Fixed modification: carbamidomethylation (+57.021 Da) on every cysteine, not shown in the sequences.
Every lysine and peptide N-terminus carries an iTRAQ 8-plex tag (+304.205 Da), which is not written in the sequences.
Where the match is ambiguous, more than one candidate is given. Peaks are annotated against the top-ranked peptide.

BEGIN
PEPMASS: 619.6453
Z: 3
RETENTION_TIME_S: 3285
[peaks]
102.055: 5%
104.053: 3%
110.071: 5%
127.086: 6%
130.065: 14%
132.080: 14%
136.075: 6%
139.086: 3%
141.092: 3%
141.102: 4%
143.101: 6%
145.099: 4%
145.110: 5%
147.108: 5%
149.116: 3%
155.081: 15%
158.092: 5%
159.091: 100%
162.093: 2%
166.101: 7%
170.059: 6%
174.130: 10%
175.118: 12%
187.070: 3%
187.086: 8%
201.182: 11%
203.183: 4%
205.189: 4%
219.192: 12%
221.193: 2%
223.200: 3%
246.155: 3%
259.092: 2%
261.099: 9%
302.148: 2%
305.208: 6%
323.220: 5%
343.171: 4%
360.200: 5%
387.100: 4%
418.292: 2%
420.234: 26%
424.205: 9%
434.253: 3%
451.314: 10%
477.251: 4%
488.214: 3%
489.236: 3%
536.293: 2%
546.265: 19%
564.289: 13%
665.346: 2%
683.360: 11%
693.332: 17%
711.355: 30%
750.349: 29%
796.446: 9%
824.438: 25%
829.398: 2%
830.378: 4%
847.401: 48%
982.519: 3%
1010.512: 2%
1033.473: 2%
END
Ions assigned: {"102.055": "imm E", "127.086": "PG-CO internal", "155.081": "PG internal", "158.092": "y1-NH3", "159.091": "imm W", "175.118": "y1", "187.070": "GE internal", "246.155": "y2", "302.148": "PGF internal", "343.171": "y3-NH3", "360.200": "y3", "420.234": "b1", "424.205": "y8++", "477.251": "b2", "488.214": "PGFGE internal", "489.236": "y4", "536.293": "a3", "546.265": "y5", "564.289": "b3", "683.360": "a4", "693.332": "y6", "711.355": "b4", "750.349": "y7", "796.446": "a5", "824.438": "b5", "829.398": "y8-H2O", "830.378": "y8-NH3", "847.401": "y8", "982.519": "a6", "1010.512": "b6", "1033.473": "y9"}
Top candidate: N(+0.98)GSFLWPGFGENAR 0.99
Mods: deamidation on N1
Molecular formula: C78[13C]7H121N22[15N]O24
Calculated mass: 1855.9160 Da
Mass error: -1.0 ppm
Intensity explained: 69%
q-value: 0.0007
Source protein: phosphoenolpyruvate carboxykinase (GTP) (A0A499PP01)
Measured neutral mass: 1855.914 Da

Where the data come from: Source species: Ctenopharyngodon idella. Enzyme: trypsin. The instrument was Q Exactive.